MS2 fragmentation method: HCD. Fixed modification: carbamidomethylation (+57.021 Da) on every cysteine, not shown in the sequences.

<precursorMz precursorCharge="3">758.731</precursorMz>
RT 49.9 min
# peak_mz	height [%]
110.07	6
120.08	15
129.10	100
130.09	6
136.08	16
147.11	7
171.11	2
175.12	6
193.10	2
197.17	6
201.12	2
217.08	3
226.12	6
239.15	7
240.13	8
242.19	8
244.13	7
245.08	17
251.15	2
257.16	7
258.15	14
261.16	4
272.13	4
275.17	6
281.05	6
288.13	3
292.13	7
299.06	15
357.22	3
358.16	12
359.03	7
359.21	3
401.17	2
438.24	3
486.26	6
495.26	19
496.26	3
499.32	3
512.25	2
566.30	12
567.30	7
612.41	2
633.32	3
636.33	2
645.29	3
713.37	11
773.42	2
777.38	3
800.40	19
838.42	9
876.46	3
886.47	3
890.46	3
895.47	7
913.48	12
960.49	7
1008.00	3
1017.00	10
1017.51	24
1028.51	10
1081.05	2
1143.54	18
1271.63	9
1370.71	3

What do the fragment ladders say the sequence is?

The precursor's neutral mass is 2273.171 Da, given m/z 758.731 and charge 3+.

Starting from water plus a proton (19.018), the y series reads from the C-terminus:
y1 147.11: +128.09 = K
y2 275.17: +128.06 = Q
y3 438.24: +163.07 = Y
y4 495.26: +57.02 = G
y5 566.30: +71.04 = A
y6 713.37: +147.07 = F
y7 800.40: +87.03 = S
y8 913.48: +113.08 = L/I
y9 1028.51: +115.03 = D
y10 1143.54: +115.03 = D
y11 1271.63: +128.09 = K
y12 1370.71: +99.08 = V
Interval from the last y ion to the full peptide (MH+): 903.47 = a gap (residues unknown)

The b ions, taken from the N-terminus, build up from a proton (1.007):
b2 242.19: +241.18 = a gap that fits K + L/I (order open)
b3 357.22: +115.03 = D
b4 486.26: +129.04 = E

b 486.26 plus y 1370.71 differs from the neutral mass plus two protons by 418.22 = a gap (residues unknown)

Putting the steps together: [241.18 Da]DE[418.22 Da]VKDDLSFAGYQK. This is not a full sequence. Read L as L or I.

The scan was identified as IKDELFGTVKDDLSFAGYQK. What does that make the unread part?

IK weighs 241.179, for the gap of 241.18.
LFGT weighs 418.222, for the gap of 418.22.
Total: 2273.158 Da calculated, 2273.171 Da from the precursor.

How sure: 99%
Peak identities: 120.08 imm(F), 129.10 y1-H2O+, 130.09 y1-NH3+, 136.08 imm(Y), 147.11 y1+, 201.12 internal TV, 217.08 internal DE-CO, 242.19 b2+, 244.13 internal KD, 245.08 internal DE, 257.16 y2-H2O+, 258.15 y2-NH3+, 261.16 internal LF, 275.17 y2+, 292.13 internal YQ, 357.22 b3+, 358.16 internal DEL, 438.24 y3+, 486.26 b4+, 495.26 y4+, 566.30 y5+, 713.37 y6+, 800.40 y7+, 838.42 y15++, 886.47 b8-H2O+, 890.46 b16++, 895.47 y8-H2O+, 913.48 y8+, 1008.00 y18-H2O++, 1017.00 y18++, 1017.51 y18++ isotope, 1028.51 y9+, 1081.05 y19++, 1143.54 y10+, 1271.63 y11+, 1370.71 y12+